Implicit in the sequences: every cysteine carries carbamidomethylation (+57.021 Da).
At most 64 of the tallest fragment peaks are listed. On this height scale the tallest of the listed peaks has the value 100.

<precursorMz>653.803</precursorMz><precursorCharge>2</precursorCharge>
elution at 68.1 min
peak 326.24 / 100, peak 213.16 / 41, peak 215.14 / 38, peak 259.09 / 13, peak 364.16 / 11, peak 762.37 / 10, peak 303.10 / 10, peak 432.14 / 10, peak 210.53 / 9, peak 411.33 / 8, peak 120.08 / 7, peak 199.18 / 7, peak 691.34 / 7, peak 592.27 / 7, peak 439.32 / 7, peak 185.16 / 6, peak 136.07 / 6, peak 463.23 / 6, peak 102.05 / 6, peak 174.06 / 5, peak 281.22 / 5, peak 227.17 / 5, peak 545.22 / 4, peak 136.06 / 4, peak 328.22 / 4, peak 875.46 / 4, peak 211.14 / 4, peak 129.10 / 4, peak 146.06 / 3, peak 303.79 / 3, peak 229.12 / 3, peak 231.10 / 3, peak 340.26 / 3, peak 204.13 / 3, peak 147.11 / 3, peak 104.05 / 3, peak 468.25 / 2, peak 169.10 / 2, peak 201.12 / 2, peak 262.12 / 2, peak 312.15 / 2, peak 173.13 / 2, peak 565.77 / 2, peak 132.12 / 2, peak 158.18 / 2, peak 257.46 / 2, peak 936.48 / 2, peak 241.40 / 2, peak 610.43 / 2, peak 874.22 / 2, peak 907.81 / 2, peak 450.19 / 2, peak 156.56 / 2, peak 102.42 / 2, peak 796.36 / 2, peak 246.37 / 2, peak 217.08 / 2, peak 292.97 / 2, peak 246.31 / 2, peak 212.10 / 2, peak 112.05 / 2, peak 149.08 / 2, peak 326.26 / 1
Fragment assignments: [(147.11, "y1"), (204.13, "y2"), (364.16, "y3"), (463.23, "y4"), (592.27, "y5"), (691.34, "y6"), (762.37, "y7"), (875.46, "y8"), (174.06, "b1"), (303.10, "b2"), (432.14, "b3"), (545.22, "b4"), (129.10, "y1-H2O"), (146.06, "a1"), (102.05, "immonium E"), (104.05, "immonium M")]
Possible peptides:
- [Acetyl]-MEELAVEVCGK (prob. 0.99)
Formula: C54H91N13O20S2; Calculated mass: 1305.5945 Da; Matched intensity: 22%; Stretches of unproven order: none

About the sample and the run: Species of origin: Actinia fragacea. Experimental condition: extract: SDT buffer protein extract, trypsin digest. The proteins were cleaved with trypsin. The mass spectrometer used was Q Exactive HF, with HCD as the fragmentation method.